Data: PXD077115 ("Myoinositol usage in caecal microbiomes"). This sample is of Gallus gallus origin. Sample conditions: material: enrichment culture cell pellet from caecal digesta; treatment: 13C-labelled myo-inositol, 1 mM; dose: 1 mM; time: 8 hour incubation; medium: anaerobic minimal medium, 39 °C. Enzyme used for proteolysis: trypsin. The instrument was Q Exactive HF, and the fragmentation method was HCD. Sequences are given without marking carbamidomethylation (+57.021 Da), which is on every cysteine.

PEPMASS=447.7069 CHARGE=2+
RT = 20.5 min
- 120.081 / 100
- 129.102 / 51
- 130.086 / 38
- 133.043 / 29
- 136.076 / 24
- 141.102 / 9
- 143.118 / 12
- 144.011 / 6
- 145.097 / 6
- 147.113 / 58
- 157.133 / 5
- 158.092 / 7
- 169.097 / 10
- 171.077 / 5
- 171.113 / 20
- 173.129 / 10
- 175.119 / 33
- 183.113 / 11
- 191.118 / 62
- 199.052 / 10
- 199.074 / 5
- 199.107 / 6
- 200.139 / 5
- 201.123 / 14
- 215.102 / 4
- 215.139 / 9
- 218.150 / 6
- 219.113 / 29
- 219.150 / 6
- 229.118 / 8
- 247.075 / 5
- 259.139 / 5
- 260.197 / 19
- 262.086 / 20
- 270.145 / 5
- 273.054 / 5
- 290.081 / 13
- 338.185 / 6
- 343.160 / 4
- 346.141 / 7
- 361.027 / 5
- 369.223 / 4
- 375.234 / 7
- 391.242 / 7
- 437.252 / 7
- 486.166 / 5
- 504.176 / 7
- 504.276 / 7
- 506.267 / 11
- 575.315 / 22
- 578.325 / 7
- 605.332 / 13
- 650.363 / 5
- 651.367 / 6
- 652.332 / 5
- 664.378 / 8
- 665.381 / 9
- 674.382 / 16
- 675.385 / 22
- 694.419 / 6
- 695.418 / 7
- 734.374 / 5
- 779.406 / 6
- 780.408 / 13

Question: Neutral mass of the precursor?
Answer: A neutral mass of 893.399 Da follows from (m/z − 1.00728) × 2.

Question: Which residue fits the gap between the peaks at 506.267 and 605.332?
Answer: The peaks are 99.065 apart, matching valine (V) with residue mass 99.068.

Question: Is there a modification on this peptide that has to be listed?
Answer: Modifications to report: none.

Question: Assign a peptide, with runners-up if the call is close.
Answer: CEVDMLK
Posterior probability: 0.99
Runners-up: nothing close

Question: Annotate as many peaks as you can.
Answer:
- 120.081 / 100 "unassigned"
- 129.102 / 51 "y(1)-H2O"
- 130.086 / 38 "y(1)-NH3"
- 133.043 / 29 "a(1)"
- 136.076 / 24 "unassigned"
- 141.102 / 9 "unassigned"
- 143.118 / 12 "unassigned"
- 144.011 / 6 "unassigned"
- 145.097 / 6 "unassigned"
- 147.113 / 58 "y(1)"
- 157.133 / 5 "unassigned"
- 158.092 / 7 "unassigned"
- 169.097 / 10 "unassigned"
- 171.077 / 5 "unassigned"
- 171.113 / 20 "unassigned"
- 173.129 / 10 "unassigned"
- 175.119 / 33 "unassigned"
- 183.113 / 11 "unassigned"
- 191.118 / 62 "unassigned"
- 199.052 / 10 "unassigned"
- 199.074 / 5 "unassigned"
- 199.107 / 6 "unassigned"
- 200.139 / 5 "unassigned"
- 201.123 / 14 "unassigned"
- 215.102 / 4 "unassigned"
- 215.139 / 9 "unassigned"
- 218.150 / 6 "unassigned"
- 219.113 / 29 "unassigned"
- 219.150 / 6 "unassigned"
- 229.118 / 8 "unassigned"
- 247.075 / 5 "unassigned"
- 259.139 / 5 "unassigned"
- 260.197 / 19 "y(2)"
- 262.086 / 20 "a(2)"
- 270.145 / 5 "unassigned"
- 273.054 / 5 "unassigned"
- 290.081 / 13 "b(2)"
- 338.185 / 6 "unassigned"
- 343.160 / 4 "unassigned"
- 346.141 / 7 "int. VDM"
- 361.027 / 5 "unassigned"
- 369.223 / 4 "unassigned"
- 375.234 / 7 "unassigned"
- 391.242 / 7 "y(3)"
- 437.252 / 7 "unassigned"
- 486.166 / 5 "b(4)-H2O"
- 504.176 / 7 "b(4)"
- 504.276 / 7 "unassigned"
- 506.267 / 11 "y(4)"
- 575.315 / 22 "unassigned"
- 578.325 / 7 "unassigned"
- 605.332 / 13 "y(5)"
- 650.363 / 5 "unassigned"
- 651.367 / 6 "unassigned"
- 652.332 / 5 "unassigned"
- 664.378 / 8 "unassigned"
- 665.381 / 9 "unassigned"
- 674.382 / 16 "unassigned"
- 675.385 / 22 "unassigned"
- 694.419 / 6 "unassigned"
- 695.418 / 7 "unassigned"
- 734.374 / 5 "y(6)"
- 779.406 / 6 "unassigned"
- 780.408 / 13 "unassigned"
Apparently also in the isolation window: AFVAEVTR [z=2] - y(1) 175.119, b(2) 219.113, y(3) 375.234, y(4) 504.276, y(5) 575.315, y(6) 674.382